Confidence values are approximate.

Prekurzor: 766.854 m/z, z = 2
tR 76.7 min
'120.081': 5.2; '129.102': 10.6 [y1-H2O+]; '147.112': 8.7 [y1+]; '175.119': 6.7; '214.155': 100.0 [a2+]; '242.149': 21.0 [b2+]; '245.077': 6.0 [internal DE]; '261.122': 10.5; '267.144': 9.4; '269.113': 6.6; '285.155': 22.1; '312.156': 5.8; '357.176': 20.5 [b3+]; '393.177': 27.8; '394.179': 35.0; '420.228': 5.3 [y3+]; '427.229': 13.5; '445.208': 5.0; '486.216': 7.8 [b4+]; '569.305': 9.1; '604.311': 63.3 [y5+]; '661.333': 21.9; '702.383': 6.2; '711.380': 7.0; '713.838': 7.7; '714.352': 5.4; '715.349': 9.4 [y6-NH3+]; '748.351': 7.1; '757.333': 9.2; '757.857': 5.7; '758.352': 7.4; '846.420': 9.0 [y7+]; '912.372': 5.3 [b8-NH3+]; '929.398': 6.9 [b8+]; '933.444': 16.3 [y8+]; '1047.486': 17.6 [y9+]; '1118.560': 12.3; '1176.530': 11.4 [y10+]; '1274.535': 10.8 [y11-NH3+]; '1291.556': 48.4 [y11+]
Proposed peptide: [Carbamidomethyl]-ALDENSNQPSC[Carbamidomethyl]LK - low

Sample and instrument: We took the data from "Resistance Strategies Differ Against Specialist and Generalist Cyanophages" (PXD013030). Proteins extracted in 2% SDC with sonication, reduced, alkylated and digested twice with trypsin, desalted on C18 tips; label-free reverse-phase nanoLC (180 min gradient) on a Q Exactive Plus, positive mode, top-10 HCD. Conditions of this sample: organism: Synechococcus; treatment: cyanophage infection. Peptides were produced with trypsin as the protease. Fragmentation technique: HCD.